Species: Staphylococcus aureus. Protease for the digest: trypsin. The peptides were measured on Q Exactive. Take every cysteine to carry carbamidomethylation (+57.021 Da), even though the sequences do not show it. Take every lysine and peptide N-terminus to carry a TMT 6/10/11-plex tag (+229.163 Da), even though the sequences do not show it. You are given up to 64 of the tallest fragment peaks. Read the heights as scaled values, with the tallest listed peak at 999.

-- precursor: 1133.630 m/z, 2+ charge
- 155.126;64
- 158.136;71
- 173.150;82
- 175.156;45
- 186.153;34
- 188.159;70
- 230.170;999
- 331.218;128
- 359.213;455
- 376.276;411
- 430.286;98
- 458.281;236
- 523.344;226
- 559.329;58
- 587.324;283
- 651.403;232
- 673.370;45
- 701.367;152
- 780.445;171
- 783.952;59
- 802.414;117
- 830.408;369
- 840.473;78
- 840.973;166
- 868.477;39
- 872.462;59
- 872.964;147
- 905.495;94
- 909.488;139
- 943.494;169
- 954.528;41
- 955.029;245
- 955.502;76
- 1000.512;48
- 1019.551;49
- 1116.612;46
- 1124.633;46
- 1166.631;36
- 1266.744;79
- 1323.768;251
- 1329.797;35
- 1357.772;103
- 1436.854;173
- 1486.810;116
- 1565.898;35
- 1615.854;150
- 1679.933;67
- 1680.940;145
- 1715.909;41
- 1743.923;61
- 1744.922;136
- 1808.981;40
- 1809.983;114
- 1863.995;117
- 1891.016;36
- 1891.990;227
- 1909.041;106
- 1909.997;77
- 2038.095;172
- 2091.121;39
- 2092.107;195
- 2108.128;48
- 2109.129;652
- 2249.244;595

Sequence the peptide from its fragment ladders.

The precursor has m/z 1133.630 and charge 2+, which gives a neutral mass of 2265.245 Da.

y series | from C-terminus | start H2O + H+ (19.018):
y1 376.276: +357.258 = K(+229.16)
y2 523.344: +147.068 = F
y3 651.403: +128.059 = Q
y4 780.445: +129.042 = E
y5 909.488: +129.043 = E
y6 1266.744: +357.256 = K(+229.16)
y7 1323.768: +57.024 = G
y8 1436.854: +113.086 = L/I
y9 1565.898: +129.044 = E
y10 1679.933: +114.035 = N
y11 1808.981: +129.048 = E
The last y ion falls 457.27 short of MH+, which corresponds to tentatively D + L/I, or E + V, or M + P, after taking off the terminal +229.16, order unknown

b ions, from the N-terminus, starting at a proton (1.007):
b1 359.213: +358.206 = E with the terminal +229.16
b2 458.281: +99.068 = V
b3 587.324: +129.043 = E
b4 701.367: +114.043 = N
b5 830.408: +129.041 = E
b6 943.494: +113.086 = L/I
b7 1000.512: +57.018 = G
b8 1357.772: +357.260 = K(+229.16)
b9 1486.810: +129.038 = E
b10 1615.854: +129.044 = E
b11 1743.923: +128.069 = Q
MH+ - H2O - last b ion: 504.32 = tentatively F + K(+229.16), order unknown

For the matched peptide, EVENELGKEEQFK, the calculated mass is 2265.246 Da. The masses do not tell L from I, so that choice is not read from the ladders.

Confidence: firm
Fragment assignments: 230.170 cleaved tag; 331.218 a1; 359.213 b1; 376.276 y1; 430.286 a2; 458.281 b2; 523.344 y2; 559.329 a3; 587.324 b3; 651.403 y3; 673.370 a4; 701.367 b4; 780.445 y4; 802.414 a5; 830.408 b5; 840.473 y10^2; 872.462 b11^2; 909.488 y5; 943.494 b6; 954.528 y12^2; 1000.512 b7; 1124.633 p-H2O^2; 1266.744 y6; 1323.768 y7; 1357.772 b8; 1436.854 y8; 1486.810 b9; 1565.898 y9; 1615.854 b10; 1679.933 y10; 1743.923 b11; 1808.981 y11